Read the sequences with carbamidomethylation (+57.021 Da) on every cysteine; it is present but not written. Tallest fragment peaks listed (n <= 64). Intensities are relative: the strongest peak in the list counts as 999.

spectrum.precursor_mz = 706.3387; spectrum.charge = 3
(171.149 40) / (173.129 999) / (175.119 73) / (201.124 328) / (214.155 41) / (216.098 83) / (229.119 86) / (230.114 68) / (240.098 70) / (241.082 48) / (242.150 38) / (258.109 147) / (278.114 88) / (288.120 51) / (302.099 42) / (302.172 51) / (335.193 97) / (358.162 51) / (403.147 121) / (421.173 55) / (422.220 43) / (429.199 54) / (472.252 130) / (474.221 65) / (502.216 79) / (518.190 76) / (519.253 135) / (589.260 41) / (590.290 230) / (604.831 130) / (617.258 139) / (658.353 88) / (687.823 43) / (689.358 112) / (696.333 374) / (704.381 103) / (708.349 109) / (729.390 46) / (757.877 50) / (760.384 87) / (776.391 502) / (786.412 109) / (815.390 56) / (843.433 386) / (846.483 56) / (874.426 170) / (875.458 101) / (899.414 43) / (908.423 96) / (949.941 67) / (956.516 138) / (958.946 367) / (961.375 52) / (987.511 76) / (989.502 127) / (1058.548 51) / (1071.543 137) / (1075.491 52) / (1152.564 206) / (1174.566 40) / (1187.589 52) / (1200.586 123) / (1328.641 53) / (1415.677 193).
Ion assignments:
173.129: a2
201.124: b2
216.098: internal SQ
229.119: internal N[Deamidated]L
230.114: internal QE-CO
240.098: internal QE-H2O
258.109: internal QE
288.120: internal TGE
302.099: internal GED
302.172: b3
335.193: y3
358.162: internal EN[Deamidated]L
403.147: internal TGED
422.220: y9++
472.252: y4
658.353: y6
708.349: y14++
729.390: y7
757.877: y15++
786.412: y8
815.390: y16++
843.433: y9
899.414: b9-H2O
908.423: y18++
949.941: y19-H2O++
956.516: y10
958.946: y19++
1071.543: y11
1200.586: y12
1328.641: y13
1415.677: y14
Putative peptide: TVTGEDVSQEN[Deamidated]LGGASVHSTK
Match confidence: almost certain, 99%
Chemical formula: C86H141N25O37; Explained intensity: 56%; Bond coverage: 15 of 20; Observed mass: 2115.994 Da

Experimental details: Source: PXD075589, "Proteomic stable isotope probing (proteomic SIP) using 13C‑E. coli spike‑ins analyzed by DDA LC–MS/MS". Fecal and culture pellets lysed in SDS/DTT with sonication, TCA/acetone precipitation, urea resolubilisation, iodoacetamide alkylation, FASP trypsin digestion, desalting; spike-in mixes analysed by nanoLC-MS/MS (XSelect CSH C18) on Orbitrap Fusion in DDA mode. Conditions of this sample: organism: mouse gut microbiome with Escherichia coli spike-in; material: feces peptides spiked with E. coli peptides; treatment: 13C-labeled E. coli peptide spike-in; dose: 2 atom% 13C. Proteins were cut into peptides with trypsin. Fragment spectra were generated by HCD and measured on Orbitrap Fusion.